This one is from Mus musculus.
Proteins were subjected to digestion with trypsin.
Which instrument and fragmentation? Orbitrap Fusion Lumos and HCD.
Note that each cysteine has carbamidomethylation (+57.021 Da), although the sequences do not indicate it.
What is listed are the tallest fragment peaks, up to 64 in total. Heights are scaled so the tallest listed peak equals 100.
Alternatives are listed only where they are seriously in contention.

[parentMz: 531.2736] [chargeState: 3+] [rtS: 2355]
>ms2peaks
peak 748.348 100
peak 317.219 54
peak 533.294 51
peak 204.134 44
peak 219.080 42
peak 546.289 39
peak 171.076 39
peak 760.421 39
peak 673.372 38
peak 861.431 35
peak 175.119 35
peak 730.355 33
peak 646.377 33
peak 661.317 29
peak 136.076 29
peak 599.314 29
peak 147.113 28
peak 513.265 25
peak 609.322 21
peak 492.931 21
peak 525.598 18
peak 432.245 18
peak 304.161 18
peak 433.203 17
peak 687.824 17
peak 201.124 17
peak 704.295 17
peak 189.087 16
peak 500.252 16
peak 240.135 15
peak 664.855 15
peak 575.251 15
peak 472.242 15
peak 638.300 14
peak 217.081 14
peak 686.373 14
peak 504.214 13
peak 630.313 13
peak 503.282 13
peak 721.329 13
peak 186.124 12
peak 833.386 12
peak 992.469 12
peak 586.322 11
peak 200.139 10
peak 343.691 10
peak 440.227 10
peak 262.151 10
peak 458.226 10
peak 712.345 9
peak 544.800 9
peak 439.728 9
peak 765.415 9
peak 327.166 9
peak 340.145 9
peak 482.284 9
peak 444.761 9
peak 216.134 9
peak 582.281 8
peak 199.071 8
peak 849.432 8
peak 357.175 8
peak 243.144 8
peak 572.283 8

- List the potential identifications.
  DMKEAEKNLTDLGK (almost certain, 99%)

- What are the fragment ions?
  [(147.113, "y1"), (186.124, "y2-H2O"), (204.134, "y2"), (219.080, "a2"), (317.219, "y3"), (432.245, "y4"), (444.761, "y8²⁺"), (458.226, "int(KEAE)"), (492.931, "y13³⁺"), (504.214, "b4"), (525.598, "precursor-NH3³⁺"), (533.294, "y5"), (544.800, "y10²⁺"), (575.251, "b5"), (609.322, "y11²⁺"), (638.300, "b11²⁺"), (646.377, "y6"), (664.855, "y12-NH3²⁺"), (673.372, "y12²⁺"), (704.295, "b6"), (760.421, "y7")]